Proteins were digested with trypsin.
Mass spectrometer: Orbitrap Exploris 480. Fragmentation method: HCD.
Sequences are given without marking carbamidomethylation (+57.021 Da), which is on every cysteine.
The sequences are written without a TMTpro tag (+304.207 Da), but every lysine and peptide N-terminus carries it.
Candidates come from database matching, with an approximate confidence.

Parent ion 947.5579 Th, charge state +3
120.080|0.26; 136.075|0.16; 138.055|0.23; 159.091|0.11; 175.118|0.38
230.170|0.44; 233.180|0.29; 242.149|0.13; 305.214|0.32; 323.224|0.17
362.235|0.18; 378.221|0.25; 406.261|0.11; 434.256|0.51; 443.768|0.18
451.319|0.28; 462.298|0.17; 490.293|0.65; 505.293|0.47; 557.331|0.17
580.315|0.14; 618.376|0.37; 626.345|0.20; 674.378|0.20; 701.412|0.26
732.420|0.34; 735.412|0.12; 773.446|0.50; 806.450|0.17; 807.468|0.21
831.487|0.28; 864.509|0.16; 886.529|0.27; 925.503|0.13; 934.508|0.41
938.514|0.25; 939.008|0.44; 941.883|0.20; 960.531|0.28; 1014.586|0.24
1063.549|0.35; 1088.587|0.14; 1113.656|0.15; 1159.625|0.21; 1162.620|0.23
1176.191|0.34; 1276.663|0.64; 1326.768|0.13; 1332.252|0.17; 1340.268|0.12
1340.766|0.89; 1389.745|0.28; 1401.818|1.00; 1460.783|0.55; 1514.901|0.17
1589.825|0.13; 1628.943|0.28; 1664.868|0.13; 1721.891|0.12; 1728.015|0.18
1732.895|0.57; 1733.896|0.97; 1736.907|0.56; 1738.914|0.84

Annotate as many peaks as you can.
tag ion: 305.214
b1: 362.235
y1: 451.319
a2: 462.298
b2: 490.293
b4: 674.378
y9^2: 701.412
b5: 773.446
y4: 807.468
y12^2: 864.509
b6: 886.529
precursor-NH3^3: 941.883
b7: 1014.586
b8: 1113.656
y18^2: 1176.191
b10: 1326.768
y9: 1401.818
y10: 1514.901
y11: 1628.943
y12: 1728.015

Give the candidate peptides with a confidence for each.
GQPSVLQVVNLPIVERPVCK
Confidence in the match: very high

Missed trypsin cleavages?
There are none.

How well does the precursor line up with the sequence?
The theoretical value, m/z 947.5607, yields a relative error of -3.0 ppm.